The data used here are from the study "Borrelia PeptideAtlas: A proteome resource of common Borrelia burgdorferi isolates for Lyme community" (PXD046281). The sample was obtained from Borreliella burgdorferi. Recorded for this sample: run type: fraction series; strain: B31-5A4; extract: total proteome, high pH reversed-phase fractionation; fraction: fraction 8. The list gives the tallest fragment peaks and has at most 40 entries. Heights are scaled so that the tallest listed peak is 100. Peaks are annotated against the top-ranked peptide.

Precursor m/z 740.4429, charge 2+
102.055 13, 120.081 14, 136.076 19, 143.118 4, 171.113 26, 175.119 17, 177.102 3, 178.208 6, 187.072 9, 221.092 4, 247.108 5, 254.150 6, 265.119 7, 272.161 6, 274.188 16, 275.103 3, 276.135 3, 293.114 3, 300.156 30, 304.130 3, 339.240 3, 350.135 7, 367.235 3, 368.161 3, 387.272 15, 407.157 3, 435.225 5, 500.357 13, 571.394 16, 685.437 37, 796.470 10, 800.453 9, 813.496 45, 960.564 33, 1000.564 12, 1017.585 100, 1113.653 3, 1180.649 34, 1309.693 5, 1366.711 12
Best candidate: unknown
Measured neutral mass: 1478.871 Da